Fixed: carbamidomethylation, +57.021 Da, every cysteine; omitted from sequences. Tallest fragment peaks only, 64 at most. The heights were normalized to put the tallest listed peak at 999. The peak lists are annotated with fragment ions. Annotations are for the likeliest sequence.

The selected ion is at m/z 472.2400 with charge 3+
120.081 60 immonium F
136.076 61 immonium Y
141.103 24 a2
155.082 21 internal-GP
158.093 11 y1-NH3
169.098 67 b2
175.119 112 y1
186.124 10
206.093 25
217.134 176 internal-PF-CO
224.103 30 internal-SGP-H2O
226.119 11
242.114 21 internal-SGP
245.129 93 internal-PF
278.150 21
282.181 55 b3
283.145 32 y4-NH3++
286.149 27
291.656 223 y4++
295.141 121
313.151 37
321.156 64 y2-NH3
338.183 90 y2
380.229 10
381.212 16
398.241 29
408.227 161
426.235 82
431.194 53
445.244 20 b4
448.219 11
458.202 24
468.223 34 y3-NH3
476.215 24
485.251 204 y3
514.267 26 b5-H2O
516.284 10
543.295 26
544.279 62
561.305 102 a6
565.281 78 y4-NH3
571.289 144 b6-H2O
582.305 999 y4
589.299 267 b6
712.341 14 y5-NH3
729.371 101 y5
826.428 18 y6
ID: PALYSGPFPFYR (strong)
Elemental formula: C71H95N15O16; Theoretical neutral mass: 1413.7081 Da; Precursor mass error: -7.0 ppm; Bond coverage: 9 of 11; Organism: Homo sapiens

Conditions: Species of origin: Homo sapiens. Method used for fragmentation: HCD.